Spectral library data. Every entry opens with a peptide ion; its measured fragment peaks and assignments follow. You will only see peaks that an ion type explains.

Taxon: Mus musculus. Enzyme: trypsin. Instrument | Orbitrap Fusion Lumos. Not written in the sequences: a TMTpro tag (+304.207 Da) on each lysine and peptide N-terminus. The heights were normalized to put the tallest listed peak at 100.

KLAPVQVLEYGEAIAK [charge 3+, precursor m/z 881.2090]
258.108	5	internal GEA
305.214	8	intact tag
325.187	8	internal PVQ
424.255	5	internal PVQV
451.319	42	y(1)
522.357	58	y(2)
635.440	24	y(3)
706.477	22	y(4)
737.516	18	b(1)
835.520	7	y(5)
850.600	23	b(2)
892.542	27	y(6)
893.642	7	a(3)
921.637	68	b(3)
1018.690	6	b(4)
1055.604	15	y(7)
1089.763	10	a(5)
1117.759	35	b(5)
1184.648	9	y(8)
1217.822	14	a(6)
1245.817	100	b(6)
1297.730	5	y(9)
1316.891	9	a(7)
1344.884	70	b(7)
1457.969	30	b(8)
1587.012	37	b(9)
1750.072	5	b(10)
1936.137	5	b(12)
Probability correct: 99%

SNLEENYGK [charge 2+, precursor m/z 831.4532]
305.214	100	intact tag
392.246	18	b(1)
451.320	73	y(1)
506.288	28	b(2)
508.341	42	y(2)
619.373	25	b(3)
748.416	26	b(4)
877.460	22	b(5)
991.503	20	b(6)
Probability correct: 99%

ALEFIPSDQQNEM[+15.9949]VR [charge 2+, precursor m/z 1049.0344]
175.118	18	y(1)
274.186	7	y(2)
305.213	21	intact tag
348.255	22	a(1)
357.223	10	y(3)-CH4SO
376.250	60	b(1)
461.339	6	a(2)
489.334	33	b(2)
556.235	8	internal PSDQQ
590.382	10	a(3)
618.377	69	b(3)
737.450	19	a(4)
765.443	92	b(4)
850.532	13	a(5)
856.424	71	y(7)-CH4SO
878.527	56	b(5)
920.421	15	y(7)
1058.484	6	y(9)-CH4SO
1155.535	100	y(10)-CH4SO
1177.632	7	b(8)
1219.534	21	y(10)
1268.620	18	y(11)-CH4SO
1415.688	27	y(12)-CH4SO
1544.727	18	y(13)-CH4SO
1657.814	17	y(14)-CH4SO
Probability correct: 99%

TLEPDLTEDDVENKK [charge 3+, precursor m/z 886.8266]
213.086	13	internal PD
305.214	32	intact tag
326.170	5	internal PDL
406.261	56	b(1)
442.314	5	y(2)++
451.319	39	y(1)
491.351	8	a(2)
501.335	7	b(2)-H2O
519.346	34	b(2)
563.856	6	y(4)++
620.392	18	a(3)
648.388	100	b(3)
728.417	7	y(7)++
860.467	47	b(5)
883.621	8	y(2)
973.551	14	b(6)
997.663	23	y(3)
1126.705	15	y(4)
1203.637	4	b(8)
1225.774	23	y(5)
1318.666	10	b(9)
1340.800	26	y(6)
1433.695	15	b(10)
1532.763	6	b(11)
1799.004	12	y(10)
2011.082	18	y(12)
Probability correct: 99%

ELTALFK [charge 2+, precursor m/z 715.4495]
120.080	14	imm F
305.214	29	intact tag
406.261	16	a(1)
434.257	63	b(1)
451.319	100	y(1)
519.346	7	a(2)
547.340	34	b(2)
598.389	61	y(2)
648.389	31	b(3)
691.431	7	a(4)
701.416	10	b(4)-H2O
711.471	26	y(3)
719.426	56	b(4)
782.510	21	y(4)
804.513	8	a(5)
832.510	62	b(5)
883.559	24	y(5)
979.580	28	b(6)
996.638	16	y(6)
Probability correct: 99%